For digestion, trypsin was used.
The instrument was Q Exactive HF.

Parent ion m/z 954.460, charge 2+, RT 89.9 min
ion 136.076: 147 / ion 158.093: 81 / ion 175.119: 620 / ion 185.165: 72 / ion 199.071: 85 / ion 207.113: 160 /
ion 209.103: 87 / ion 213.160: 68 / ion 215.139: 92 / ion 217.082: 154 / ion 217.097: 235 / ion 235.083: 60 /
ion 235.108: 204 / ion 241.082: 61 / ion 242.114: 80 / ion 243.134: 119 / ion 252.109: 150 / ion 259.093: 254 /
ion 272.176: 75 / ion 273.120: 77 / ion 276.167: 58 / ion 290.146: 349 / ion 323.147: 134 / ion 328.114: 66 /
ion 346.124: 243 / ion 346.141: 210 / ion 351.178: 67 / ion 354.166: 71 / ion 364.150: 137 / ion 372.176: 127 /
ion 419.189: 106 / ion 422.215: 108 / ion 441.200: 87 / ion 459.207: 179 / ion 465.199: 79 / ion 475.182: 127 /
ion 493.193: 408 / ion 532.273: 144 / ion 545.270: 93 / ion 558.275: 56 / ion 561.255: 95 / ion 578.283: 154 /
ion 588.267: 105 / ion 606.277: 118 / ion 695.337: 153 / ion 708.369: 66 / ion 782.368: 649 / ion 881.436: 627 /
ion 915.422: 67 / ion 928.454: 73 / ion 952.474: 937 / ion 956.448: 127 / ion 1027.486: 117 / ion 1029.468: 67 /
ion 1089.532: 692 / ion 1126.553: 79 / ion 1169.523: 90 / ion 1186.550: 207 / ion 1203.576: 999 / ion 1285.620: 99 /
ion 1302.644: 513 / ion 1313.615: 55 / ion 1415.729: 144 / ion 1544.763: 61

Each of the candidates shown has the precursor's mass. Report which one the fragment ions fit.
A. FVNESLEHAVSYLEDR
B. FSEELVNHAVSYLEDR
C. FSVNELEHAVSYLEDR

Answer: B, FSEELVNHAVSYLEDR.

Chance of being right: 99%
Ions assigned: immonium Y at 136.076 | y1-17 at 158.093 | y1 at 175.119 | int LV-28 at 185.165 | int SE-18 at 199.071 | a2 at 207.113 | int HA at 209.103 | int LV at 213.160 | int EL-28 at 215.139 | int SE at 217.082 | b2-18 at 217.097 | b2 at 235.108 | int EE-18 at 241.082 | int EL at 243.134 | int NH at 252.109 | int EE at 259.093 | y2-17 at 273.120 | y2 at 290.146 | int NHA at 323.147 | int SEE-18 at 328.114 | int SEE at 346.124 | b3-18 at 346.141 | int VNH at 351.178 | int EEL-18 at 354.166 | b3 at 364.150 | int EEL at 372.176 | y3 at 419.189 | int VNHA at 422.215 | int SEEL at 459.207 | a4 at 465.199 | b4-18 at 475.182 | b4 at 493.193 | y4 at 532.273 | y9^2 at 545.270 | a5 at 578.283 | b5-18 at 588.267 | b5 at 606.277 | y5 at 695.337 | y12^2 at 708.369 | y6 at 782.368 | y7 at 881.436 | a8 at 928.454 | y8 at 952.474 | b8 at 956.448 | b9 at 1027.486 | y9 at 1089.532 | b10 at 1126.553 | y10-17 at 1186.550 | y10 at 1203.576 | y11-17 at 1285.620 | y11 at 1302.644 | y12 at 1415.729 | y13 at 1544.763